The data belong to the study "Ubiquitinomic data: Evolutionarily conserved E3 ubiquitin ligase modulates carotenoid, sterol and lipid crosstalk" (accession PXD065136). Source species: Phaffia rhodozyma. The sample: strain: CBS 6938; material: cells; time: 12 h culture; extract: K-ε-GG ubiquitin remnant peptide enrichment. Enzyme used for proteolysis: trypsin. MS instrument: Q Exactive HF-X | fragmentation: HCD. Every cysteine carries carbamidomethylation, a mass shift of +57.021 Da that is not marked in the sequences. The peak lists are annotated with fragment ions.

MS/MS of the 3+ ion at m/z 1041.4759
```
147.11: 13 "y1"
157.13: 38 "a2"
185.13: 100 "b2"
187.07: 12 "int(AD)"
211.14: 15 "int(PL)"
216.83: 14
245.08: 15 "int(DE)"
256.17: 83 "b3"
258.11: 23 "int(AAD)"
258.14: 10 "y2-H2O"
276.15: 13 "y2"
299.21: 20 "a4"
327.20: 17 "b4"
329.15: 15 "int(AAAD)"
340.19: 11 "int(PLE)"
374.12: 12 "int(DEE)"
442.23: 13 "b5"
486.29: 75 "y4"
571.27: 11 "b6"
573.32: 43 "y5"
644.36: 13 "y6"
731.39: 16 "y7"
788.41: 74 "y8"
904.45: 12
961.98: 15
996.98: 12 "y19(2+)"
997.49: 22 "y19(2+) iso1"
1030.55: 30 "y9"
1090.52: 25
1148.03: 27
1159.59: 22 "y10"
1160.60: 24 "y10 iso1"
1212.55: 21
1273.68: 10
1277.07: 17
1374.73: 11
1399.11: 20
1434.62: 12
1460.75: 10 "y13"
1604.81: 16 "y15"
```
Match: LAAADEEEDGEADTTGSSTLEK[GG]GSASPLEK (very strong)
Modified residues: a diglycine remnant of ubiquitin on K22; Chemical formula: C126H204N34O58; Precursor error: +0.0 ppm; Matched intensity: 81%; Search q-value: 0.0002; From protein: p-loop containing nucleoside triphosphate hydrolase protein (A0A0F7SFD7); Protein positions: 679-708; Stretches of unproven order: L1-A2, E7-E11, A12-T15, G16-S17, S18-L20, P27-L28